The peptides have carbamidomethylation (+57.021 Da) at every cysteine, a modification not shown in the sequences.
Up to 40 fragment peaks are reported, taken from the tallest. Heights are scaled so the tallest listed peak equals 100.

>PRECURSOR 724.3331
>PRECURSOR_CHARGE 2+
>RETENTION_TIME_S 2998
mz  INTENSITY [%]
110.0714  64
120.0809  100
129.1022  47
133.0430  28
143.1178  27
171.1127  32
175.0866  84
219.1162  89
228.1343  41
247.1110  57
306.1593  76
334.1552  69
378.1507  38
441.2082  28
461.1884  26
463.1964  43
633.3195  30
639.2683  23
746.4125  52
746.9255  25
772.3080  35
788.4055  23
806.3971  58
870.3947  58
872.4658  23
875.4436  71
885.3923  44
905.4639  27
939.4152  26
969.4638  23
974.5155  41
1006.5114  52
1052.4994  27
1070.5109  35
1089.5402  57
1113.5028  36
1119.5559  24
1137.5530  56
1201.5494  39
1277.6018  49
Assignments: y7+ 870.3947 | y8+ 969.4638 | y9+ 1070.5109 | y10+ 1201.5494 | b2+ 247.1110 | b3+ 378.1507 | y7-CH4SO+ 806.3971 | y8-CH4SO+ 905.4639 | y9-CH4SO+ 1006.5114 | y9-H2O+ 1052.4994 | y10-CH4SO+ 1137.5530 | b4-H2O+ 461.1884 | a2+ 219.1162 | imm(F) 120.0809 | imm(C(cam)) 133.0430
Potential peptides:
1) M[+15.9949]VMTVFACLM[+15.9949]GR - highly likely
Modifications: oxidation on M1 and oxidation on M10 | Theoretical neutral mass: 1446.6492 Da | Intensity explained: 40% | Bonds covered: 4 of 11 | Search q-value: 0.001 | Protein's organism: Homo sapiens | Neutral mass: 1446.652 Da

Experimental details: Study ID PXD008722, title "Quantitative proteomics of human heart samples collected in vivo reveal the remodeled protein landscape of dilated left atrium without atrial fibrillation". Origin (species): Homo sapiens. Deep label-free proteomics of cardiac biopsies taken during mitral valve surgery from patients with mitral valve regurgitation and dilated left atrium but no atrial fibrillation, comparing right atrium, left atrium and left ventricle. These runs cover only right atrial biopsies from three individuals, each pre-fractionated into 12 high-pH fractions. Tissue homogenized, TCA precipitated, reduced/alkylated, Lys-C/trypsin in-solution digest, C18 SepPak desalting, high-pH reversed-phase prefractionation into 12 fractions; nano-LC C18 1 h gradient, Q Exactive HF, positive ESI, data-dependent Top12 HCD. Recorded for this sample: material: right atrium biopsy; clinical group: mitral valve regurgitation; fraction: 7. Proteolysis was carried out with trypsin. How were the ions fragmented? By HCD.